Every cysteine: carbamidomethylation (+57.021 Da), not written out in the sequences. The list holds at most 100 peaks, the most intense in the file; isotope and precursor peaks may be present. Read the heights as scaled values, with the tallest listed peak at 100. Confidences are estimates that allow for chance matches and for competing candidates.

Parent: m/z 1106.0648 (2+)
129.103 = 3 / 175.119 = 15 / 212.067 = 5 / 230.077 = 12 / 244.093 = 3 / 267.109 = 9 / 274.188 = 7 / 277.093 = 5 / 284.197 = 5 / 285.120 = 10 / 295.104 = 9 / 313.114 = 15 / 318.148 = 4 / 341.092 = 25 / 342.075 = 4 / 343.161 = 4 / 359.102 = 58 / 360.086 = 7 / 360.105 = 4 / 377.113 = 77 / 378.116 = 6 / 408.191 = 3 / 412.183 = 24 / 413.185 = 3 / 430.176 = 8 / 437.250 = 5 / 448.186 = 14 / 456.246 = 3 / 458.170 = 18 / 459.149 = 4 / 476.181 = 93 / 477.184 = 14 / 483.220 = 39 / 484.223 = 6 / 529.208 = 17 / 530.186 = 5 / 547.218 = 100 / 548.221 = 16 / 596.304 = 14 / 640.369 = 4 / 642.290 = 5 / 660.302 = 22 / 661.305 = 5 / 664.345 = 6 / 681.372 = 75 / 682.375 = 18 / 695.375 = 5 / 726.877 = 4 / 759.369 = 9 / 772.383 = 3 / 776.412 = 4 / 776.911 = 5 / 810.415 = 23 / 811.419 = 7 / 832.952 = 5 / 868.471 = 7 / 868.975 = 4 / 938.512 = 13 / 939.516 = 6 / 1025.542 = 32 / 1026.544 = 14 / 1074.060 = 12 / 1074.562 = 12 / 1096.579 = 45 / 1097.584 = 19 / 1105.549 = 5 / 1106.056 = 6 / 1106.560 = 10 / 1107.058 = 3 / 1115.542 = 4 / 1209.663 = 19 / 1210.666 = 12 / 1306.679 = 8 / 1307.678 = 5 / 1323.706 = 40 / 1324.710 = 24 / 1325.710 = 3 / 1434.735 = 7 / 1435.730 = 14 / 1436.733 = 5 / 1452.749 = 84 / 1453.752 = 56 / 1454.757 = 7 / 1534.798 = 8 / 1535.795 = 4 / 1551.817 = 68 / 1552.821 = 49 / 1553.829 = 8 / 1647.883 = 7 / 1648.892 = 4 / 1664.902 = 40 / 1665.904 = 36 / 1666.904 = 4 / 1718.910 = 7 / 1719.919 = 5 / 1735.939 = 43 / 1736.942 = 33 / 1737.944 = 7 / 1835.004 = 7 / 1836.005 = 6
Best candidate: (carb)-N(deam)SMVALVENLASKEPFYVR
Match confidence: 99%
Elemental formula: C98H155N25O31S; Calculated mass: 2210.1042 Da; Mass error: +4.9 ppm; Source protein: Unconventional myosin-Ig (MYO1G, B0I1T2); Taxon: Homo sapiens; Measured neutral mass: 2210.115 Da
Peak identities:
175.119 y1
274.188 y2
437.250 y3
681.372 y5
810.415 y6
938.512 y7
1025.542 y8
1096.579 y9
1209.663 y10
1323.706 y11
1452.749 y12
726.877 y12(2+)
1551.817 y13
776.412 y13(2+)
1664.902 y14
832.952 y14(2+)
1735.939 y15
868.471 y15(2+)
1835.004 y16
377.113 b3
476.181 b4
547.218 b5
660.302 b6
759.369 b7
1115.542 b10
664.345 y5-17
1306.679 y11-17
1434.735 y12-18
1435.730 y12-17
1534.798 y13-17
1647.883 y14-17
1718.910 y15-17
359.102 b3-18
360.086 b3-17
458.170 b4-18
529.208 b5-18
530.186 b5-17
642.290 b6-18
448.186 a4
1106.056 precursor(2+)
244.093 internal-EN
284.197 internal-VAL
318.148 internal-SMV
343.161 internal-VEN
408.191 internal-PFY
456.246 internal-LVEN
360.105 b3-18 13C
378.116 b3 13C
477.184 b4 13C
548.221 b5 13C
661.305 b6 13C
682.375 y5 13C
776.911 y13(2+) 13C
811.419 y6 13C
868.975 y15(2+) 13C
939.516 y7 13C
1026.544 y8 13C
1097.584 y9 13C
1106.560 precursor(2+) 13C
1107.058 precursor(2+) 13C2
1210.666 y10 13C
1307.678 y11-17 13C
1324.710 y11 13C
1325.710 y11 13C2
1436.733 y12-17 13C
1453.752 y12 13C
1454.757 y12 13C2
1535.795 y13-17 13C
1552.821 y13 13C
1553.829 y13 13C2
1648.892 y14-17 13C
1665.904 y14 13C
1666.904 y14 13C2
1719.919 y15-17 13C
1736.942 y15 13C
1737.944 y15 13C2
1836.005 y16 13C

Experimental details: The sample comes from Homo sapiens. Sample conditions: clinical group: histologically normal; time: adult; material: natural killer cells; extract: basic reversed-phase peptide fractionation; method: basic reversed-phase fractionation, LTQ Orbitrap Elite; fraction: 12. The proteins had been digested by trypsin. Precursor fragmentation: HCD.